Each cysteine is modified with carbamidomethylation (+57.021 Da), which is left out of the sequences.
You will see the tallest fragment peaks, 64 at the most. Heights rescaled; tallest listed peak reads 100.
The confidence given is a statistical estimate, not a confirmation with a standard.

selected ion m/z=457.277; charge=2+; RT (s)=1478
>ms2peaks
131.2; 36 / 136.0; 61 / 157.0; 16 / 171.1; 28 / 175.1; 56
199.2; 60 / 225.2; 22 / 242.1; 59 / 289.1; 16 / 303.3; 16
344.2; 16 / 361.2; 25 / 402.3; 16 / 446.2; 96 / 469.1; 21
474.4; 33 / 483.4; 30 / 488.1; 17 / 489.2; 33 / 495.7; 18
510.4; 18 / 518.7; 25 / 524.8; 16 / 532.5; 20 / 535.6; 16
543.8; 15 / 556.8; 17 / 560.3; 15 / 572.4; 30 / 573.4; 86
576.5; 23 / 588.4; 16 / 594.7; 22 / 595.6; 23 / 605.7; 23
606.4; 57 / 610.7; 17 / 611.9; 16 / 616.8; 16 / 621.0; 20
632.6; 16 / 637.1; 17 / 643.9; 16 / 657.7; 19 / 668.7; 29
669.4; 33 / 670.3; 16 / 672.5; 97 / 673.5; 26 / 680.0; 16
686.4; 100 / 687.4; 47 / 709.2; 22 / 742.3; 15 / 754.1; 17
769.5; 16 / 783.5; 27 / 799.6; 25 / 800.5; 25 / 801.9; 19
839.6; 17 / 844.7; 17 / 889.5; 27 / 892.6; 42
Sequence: LQVVLGER [0.99]
PTMs: none
Formula: C40H72N12O12
Monoisotopic mass: 912.5393 Da
Explained intensity: 24%
Cleavages seen: 6 of 7
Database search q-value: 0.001
Marked peaks: y1 175.1, b2-NH3 225.2, b2 242.1, y3-NH3 344.2, y3 361.2, y4 474.4, y5 573.4, y6 672.5, y6 M+1 673.5, y7 800.5

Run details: Taxon: Buchnera aphidicola str. APS (Acyrthosiphon pisum). Conditions of this sample: strain: APS (symbiont of Acyrthosiphon pisum); material: Buchnera cells isolated from pea aphids; host: Acyrthosiphon pisum line LSR1, 4th instar. Digestion of the proteins employed trypsin. Spectra were acquired on Orbitrap Fusion. MS2 resolution: low (0.5 m/z tolerance).